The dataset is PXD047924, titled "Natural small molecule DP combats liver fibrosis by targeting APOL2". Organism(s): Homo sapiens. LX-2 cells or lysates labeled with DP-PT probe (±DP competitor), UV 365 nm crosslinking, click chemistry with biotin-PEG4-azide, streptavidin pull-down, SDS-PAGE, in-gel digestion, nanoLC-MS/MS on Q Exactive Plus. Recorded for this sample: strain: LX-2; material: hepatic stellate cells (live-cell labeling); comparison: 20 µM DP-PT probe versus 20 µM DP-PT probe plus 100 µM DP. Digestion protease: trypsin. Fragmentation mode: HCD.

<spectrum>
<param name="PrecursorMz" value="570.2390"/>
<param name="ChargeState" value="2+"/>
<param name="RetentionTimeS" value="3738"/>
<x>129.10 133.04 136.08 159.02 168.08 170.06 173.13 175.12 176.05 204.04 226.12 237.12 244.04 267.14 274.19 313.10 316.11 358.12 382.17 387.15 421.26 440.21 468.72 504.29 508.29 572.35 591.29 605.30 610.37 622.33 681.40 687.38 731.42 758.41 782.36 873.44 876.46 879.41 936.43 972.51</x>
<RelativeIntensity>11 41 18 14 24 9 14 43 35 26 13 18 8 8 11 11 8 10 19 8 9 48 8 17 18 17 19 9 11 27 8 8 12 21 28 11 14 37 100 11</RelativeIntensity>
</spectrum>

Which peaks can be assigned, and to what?
175.12 y1+, 274.19 y2+, 421.26 y3+, 508.29 y4+, 622.33 y5+, 782.36 y6+, 879.41 y7+, 440.21 y7++, 936.43 y8+, 468.72 y8++, 204.04 b1+, 358.12 b3+, 605.30 y5-NH3+, 176.05 a1+, 133.04 C(cam) immonium

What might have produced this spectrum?
[+43.0058]-C[+57.0215]GPC[+57.0215]NSFVR
Estimated confidence: 0.90